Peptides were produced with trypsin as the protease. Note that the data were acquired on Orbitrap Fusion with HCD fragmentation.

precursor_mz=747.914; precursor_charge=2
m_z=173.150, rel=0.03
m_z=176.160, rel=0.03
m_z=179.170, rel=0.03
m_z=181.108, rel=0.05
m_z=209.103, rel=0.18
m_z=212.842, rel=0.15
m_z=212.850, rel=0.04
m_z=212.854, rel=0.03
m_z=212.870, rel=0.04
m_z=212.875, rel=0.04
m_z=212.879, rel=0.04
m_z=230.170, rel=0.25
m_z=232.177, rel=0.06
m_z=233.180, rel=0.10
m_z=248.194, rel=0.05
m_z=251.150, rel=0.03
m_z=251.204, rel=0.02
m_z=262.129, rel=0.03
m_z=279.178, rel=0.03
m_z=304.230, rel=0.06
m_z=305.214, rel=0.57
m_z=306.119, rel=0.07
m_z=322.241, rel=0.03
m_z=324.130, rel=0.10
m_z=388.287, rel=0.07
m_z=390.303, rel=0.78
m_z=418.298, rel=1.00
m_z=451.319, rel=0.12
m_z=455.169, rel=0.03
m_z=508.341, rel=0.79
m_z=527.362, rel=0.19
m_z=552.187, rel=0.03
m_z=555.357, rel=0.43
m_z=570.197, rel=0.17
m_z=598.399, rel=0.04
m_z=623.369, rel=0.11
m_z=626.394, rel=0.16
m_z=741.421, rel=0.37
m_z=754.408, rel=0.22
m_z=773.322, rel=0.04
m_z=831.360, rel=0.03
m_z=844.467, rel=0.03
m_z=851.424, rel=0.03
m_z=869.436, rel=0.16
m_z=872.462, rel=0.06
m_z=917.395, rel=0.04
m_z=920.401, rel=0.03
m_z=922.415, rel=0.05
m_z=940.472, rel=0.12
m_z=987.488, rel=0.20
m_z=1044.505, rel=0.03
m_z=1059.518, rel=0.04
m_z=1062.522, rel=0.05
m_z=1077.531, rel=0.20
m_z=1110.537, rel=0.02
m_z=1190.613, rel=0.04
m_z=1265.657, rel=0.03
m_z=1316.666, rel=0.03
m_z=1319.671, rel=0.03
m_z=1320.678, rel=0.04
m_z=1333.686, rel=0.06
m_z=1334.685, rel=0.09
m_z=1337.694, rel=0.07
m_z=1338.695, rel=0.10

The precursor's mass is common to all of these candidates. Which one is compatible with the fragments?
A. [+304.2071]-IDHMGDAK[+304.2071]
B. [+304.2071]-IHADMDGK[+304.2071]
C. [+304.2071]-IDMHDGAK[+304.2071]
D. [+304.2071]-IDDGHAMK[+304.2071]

The answer is [+304.2071]-IHADMDGK[+304.2071], option B. Ion types: b and y; matched: 4 for A, 14 for B, 4 for C and 4 for D.

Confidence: 0.99
Peaks accounted for: 418.298 = b1+ | 508.341 = y2+ | 390.303 = a1+ | 305.214 = intact tag | 555.357 = b2+ | 741.421 = b4+ | 754.408 = y4+ | 987.488 = b6+ | 1077.531 = y7+ | 527.362 = a2+ | 209.103 = int. HA | 626.394 = b3+ | 869.436 = y5+ | 940.472 = y6+ | 451.319 = y1+ | 623.369 = y3+ | 324.130 = int. HAD | 872.462 = b5+ | 181.108 = int. HA-CO | 598.399 = a3+ | 1059.518 = y7-H2O+ | 1044.505 = b7+ | 455.169 = int. HADM | 851.424 = y5-H2O+ | 844.467 = a5+